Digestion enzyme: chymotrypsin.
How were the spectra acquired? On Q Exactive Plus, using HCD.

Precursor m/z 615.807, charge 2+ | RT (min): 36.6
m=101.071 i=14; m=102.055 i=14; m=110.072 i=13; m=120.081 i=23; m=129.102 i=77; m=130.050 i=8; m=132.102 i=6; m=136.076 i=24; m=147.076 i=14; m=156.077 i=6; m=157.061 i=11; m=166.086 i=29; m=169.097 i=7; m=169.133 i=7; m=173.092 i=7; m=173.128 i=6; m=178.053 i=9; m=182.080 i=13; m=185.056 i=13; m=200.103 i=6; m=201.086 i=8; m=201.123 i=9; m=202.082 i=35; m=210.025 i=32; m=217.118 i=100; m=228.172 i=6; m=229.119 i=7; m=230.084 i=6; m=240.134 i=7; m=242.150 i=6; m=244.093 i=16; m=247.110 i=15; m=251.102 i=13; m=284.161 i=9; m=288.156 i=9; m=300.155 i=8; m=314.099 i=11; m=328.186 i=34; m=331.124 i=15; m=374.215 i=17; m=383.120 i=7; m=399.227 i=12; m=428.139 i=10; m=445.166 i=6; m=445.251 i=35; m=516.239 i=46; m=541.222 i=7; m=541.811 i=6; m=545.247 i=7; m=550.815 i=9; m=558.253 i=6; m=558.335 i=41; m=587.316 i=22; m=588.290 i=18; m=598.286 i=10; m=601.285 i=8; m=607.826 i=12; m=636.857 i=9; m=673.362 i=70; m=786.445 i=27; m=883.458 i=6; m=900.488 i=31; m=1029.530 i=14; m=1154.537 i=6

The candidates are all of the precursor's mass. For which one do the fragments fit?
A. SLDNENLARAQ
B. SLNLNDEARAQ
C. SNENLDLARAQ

Best fit: C
Matched b and y ions: 5 for A, 4 for B and 12 for C.

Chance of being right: 99%
Fragment ions:
101.071 imm Q
102.055 imm E
130.050 y(1)-NH3
147.076 y(1)
185.056 b(2)-NH3
200.103 y(2)-H2O
201.086 y(2)-NH3
202.082 b(2)
300.155 internal-DLA
314.099 b(3)-NH3
331.124 b(3)
374.215 y(3)
428.139 b(4)-NH3
445.166 b(4)
445.251 y(4)
541.222 b(5)-NH3
558.253 b(5)
558.335 y(5)
673.362 y(6)
786.445 y(7)
883.458 y(8)-NH3
900.488 y(8)
1029.530 y(9)